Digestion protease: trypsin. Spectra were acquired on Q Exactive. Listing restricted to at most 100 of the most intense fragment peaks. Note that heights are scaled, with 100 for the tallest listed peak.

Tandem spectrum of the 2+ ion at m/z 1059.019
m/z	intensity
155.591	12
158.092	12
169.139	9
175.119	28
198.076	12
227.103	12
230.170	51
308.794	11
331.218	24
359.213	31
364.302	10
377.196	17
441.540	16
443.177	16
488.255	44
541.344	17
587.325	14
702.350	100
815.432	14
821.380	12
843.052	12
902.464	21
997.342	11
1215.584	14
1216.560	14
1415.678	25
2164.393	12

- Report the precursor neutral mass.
  2116.023 Da, which is the difference m/z − 1.00728 multiplied by 2.

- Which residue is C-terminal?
  Arginine (R).

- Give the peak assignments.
  175.119 → y1 +R
377.196 → y3 +AM
821.380 → y7
1415.678 → y13
359.213 → b1 +[TMT6plex]-E
488.255 → b2 +E
587.325 → b3 +V
702.350 → b4 +D
815.432 → b5 +L
902.464 → b6 +S
158.092 → y1-17
331.218 → a1
227.103 → internal PE
443.177 → internal PESE
230.170 → tag ion

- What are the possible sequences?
  [TMT6plex]-EEVDLSPAPESEVEAMR
P(correct): 99%